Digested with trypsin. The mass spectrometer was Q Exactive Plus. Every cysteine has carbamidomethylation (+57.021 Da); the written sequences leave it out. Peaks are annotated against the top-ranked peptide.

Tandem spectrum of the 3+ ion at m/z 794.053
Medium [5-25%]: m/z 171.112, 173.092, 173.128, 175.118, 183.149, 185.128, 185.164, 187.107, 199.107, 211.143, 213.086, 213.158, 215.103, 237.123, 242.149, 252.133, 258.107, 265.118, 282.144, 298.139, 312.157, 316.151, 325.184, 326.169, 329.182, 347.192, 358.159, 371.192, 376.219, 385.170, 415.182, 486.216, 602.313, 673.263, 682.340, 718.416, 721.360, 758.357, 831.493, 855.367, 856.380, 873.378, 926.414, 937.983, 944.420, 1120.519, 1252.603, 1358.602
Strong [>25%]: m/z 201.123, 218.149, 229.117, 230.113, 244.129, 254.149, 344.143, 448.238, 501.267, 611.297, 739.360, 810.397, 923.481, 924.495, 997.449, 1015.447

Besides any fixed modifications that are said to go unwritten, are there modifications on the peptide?
Negative.

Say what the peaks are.
y_2 +AK = 218.149 | y_3 +E = 347.192 | y_4 +T = 448.238 | y_5 +Y = 611.297 | y_6 +A = 682.340 | y_7 +G = 739.360 | y_8 +A = 810.397 | y_9 +L = 923.481 | y_12 +DDV = 1252.603 | b_2 +AT = 173.092 | b_7 = 758.357 | b_8 +D = 873.378 | b_9 +A = 944.420 | b_10 +A = 1015.447 | b_13 +LDD = 1358.602 | y_2-NH3 = 201.123 | y_3-H2O = 329.182 | b_3-H2O = 254.149 | b_8-H2O = 855.367 | b_9-H2O = 926.414 | b_10-H2O = 997.449 | internal AL = 185.128 | internal VL-CO = 185.164 | internal DV-CO = 187.107 | internal VL = 213.158 | internal DV = 215.103 | internal VE = 229.117 | internal YT-CO = 237.123 | internal LAG = 242.149 | internal DAA = 258.107 | internal YT = 265.118 | internal DLD = 344.143 | internal VEE = 358.159 | internal LDAA = 371.192 | internal DLDA = 415.182

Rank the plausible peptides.
ATVEEDLDAALDDVLAGAYTEAK [very high, 99%]